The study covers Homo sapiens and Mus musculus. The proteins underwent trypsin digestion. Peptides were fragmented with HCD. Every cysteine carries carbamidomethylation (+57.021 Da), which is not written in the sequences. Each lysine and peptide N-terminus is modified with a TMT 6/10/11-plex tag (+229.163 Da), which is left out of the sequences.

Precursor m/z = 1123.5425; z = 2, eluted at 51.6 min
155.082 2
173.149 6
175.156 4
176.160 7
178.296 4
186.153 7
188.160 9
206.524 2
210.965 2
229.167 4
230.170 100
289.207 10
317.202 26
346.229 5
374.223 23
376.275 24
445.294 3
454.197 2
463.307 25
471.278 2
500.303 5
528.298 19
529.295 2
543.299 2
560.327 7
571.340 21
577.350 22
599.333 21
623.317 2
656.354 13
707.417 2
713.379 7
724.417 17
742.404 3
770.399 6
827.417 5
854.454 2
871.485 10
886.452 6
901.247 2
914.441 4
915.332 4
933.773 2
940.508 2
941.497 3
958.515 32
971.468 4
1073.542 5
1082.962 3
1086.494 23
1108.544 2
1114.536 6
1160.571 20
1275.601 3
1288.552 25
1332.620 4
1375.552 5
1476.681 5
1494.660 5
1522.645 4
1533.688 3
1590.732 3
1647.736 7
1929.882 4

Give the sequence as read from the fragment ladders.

Precursor m/z = 1123.5425, charge = 2+, neutral mass = 2245.070 Da.

y series, C-terminal end first, starting from the mass of water plus a proton (19.018):
y1 376.275: +357.257 = K(+229.16)
y2 463.307: +87.032 = S
y3 577.350: +114.043 = N
y4 724.417: +147.067 = F
y5 871.485: +147.068 = F
y6 958.515: +87.030 = S
y7 1073.542: +115.027 = D
y8 1160.571: +87.029 = S
y9 1275.601: +115.030 = D
y10 1332.620: +57.019 = G
y12 1476.681: +144.061 = a gap that could be G + S
y13 1533.688: +57.007 = G
y ion 1647.736: +114.048 = a mass that would fit N, or G + G
y ion 1929.882: +282.146 = an unread stretch
From the last y ion to the intact peptide (MH+): 316.20 = S with the terminal +229.16

b fragments, read from the N-terminus, starting with one proton (1.007):
b1 317.202: +316.195 = S with the terminal +229.16
b2 374.223: +57.021 = G
b3 471.278: +97.055 = P
b4 528.298: +57.020 = G
b5 599.333: +71.035 = A
b6 656.354: +57.021 = G
b7 713.379: +57.025 = G
b8 770.399: +57.020 = G
b9 827.417: +57.018 = G
b10 914.441: +87.024 = S
b11 971.468: +57.027 = G
b12 1086.494: +115.026 = D
b14 1288.552: +202.058 = a gap that could be A + M, or D + S
b16 1522.645: +234.093 = a gap that could be A + Y, or F + S, or H + P

Assigned peptide SGPGAGGGGSGDSDSFFNSK, theoretical mass 2245.065 Da.

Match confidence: 99%
Identified fragments:
- 155.082: int(GP)
- 230.170: intact tag
- 289.207: a1
- 317.202: b1
- 346.229: a2
- 374.223: b2
- 376.275: y1
- 445.294: y2-H2O
- 463.307: y2
- 471.278: b3
- 500.303: a4
- 528.298: b4
- 560.327: y3-NH3
- 571.340: a5
- 577.350: y3
- 599.333: b5
- 656.354: b6
- 713.379: b7
- 724.417: y4
- 742.404: a8
- 770.399: b8
- 827.417: b9
- 854.454: y5-NH3
- 871.485: y5
- 886.452: a10
- 914.441: b10
- 940.508: y6-H2O
- 941.497: y6-NH3
- 958.515: y6
- 971.468: b11
- 1073.542: y7
- 1086.494: b12
- 1114.536: prec-H2O++
- 1160.571: y8
- 1275.601: y9
- 1288.552: b14
- 1332.620: y10
- 1476.681: y12
- 1494.660: a16
- 1522.645: b16
- 1533.688: y13
- 1590.732: y14
- 1647.736: y15
- 1929.882: y19